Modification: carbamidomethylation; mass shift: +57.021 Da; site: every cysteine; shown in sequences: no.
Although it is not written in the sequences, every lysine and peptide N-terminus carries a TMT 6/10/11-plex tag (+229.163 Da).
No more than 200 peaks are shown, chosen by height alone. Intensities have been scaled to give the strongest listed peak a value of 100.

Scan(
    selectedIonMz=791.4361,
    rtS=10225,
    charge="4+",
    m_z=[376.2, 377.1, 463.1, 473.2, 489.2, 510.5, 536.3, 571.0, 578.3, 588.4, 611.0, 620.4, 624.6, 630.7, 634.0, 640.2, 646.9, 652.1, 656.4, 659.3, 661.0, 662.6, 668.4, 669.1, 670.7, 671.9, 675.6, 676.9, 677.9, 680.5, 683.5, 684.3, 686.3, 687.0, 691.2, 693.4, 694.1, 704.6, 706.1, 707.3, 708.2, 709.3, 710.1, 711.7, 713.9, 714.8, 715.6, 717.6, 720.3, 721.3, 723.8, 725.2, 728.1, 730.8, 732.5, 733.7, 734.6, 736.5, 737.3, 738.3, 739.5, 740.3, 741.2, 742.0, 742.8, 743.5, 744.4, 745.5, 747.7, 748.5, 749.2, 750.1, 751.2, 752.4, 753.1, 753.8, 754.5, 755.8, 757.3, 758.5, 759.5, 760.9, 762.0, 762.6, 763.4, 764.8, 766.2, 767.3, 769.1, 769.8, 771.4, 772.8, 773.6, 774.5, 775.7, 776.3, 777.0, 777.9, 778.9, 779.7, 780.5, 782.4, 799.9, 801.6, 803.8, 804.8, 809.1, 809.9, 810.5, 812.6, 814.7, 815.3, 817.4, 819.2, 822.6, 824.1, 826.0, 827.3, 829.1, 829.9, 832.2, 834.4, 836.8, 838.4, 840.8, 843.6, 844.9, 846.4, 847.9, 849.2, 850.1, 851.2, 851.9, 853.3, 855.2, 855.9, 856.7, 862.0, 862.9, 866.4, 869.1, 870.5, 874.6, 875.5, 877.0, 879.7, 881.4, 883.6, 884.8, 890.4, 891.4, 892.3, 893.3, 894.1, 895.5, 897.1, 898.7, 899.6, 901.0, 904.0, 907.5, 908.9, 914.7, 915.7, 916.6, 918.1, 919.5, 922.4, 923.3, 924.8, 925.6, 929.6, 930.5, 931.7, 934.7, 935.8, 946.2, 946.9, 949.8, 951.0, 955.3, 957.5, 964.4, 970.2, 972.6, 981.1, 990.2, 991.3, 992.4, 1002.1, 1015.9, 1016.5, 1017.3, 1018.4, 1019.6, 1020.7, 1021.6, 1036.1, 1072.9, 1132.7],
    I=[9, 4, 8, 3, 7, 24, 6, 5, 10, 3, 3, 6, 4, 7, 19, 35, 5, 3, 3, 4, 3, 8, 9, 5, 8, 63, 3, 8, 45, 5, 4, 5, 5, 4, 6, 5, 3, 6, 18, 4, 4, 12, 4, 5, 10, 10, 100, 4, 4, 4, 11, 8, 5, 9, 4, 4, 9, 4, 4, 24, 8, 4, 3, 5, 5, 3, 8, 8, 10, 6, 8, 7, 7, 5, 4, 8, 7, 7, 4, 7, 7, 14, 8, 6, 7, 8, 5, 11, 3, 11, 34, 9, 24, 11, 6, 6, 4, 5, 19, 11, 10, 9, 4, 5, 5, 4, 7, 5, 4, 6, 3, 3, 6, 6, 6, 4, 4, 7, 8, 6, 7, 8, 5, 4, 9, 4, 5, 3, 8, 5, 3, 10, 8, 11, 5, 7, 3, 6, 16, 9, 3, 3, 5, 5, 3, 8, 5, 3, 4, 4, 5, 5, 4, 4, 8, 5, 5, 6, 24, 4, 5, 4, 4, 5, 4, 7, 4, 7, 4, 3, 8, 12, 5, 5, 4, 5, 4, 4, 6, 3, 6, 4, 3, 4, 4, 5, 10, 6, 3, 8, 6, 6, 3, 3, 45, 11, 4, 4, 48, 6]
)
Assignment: NVGWRLDYFLLSHSLLPALCDSK, 0.99
Formula: C140[13C]8H230N34[15N]2O38S
Share of listed intensity explained: 28%
Protein's organism: Homo sapiens
Measured neutral mass: 3161.715 Da
Identified fragments:
mz,ion
376.2,y1
578.3,y3
738.3,y4
1019.6,y7
510.5,y7²⁺
778.9,y12²⁺
847.9,b12²⁺
640.2,b14³⁺
677.9,b15³⁺
1072.9,b16²⁺
715.6,b16³⁺
771.4,b18³⁺
834.4,y5-NH3
668.4,b4-H2O
747.7,b10²⁺ or b17³⁺
739.5,y4 iso1
1020.7,y7 iso1

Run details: The sample is from Homo sapiens. Paired high grade serous ovarian cancer cell lines taken from three patients before and after acquiring platinum resistance were treated with carboplatin (8 and 24 hours) or vehicle, in biological triplicate, and profiled by multiomics to find pathways linked to resistance. These runs are the acetylome of the cell lines, multiplexed as six TMT-10plex groups, each with a pooled bridge channel. The sample: material: cells; health: high grade serous ovarian cancer; extract: acetyl-lysine peptide enrichment (acetylome); multiplexed conditions: cell line pairs (platinum-sensitive and resistant), carboplatin 8 h, 24 h or vehicle, plus bridge channel. Digest: trypsin. The instrument in this experiment was Orbitrap Fusion; ions were fragmented by CID. Fragment tolerance: 0.5 m/z.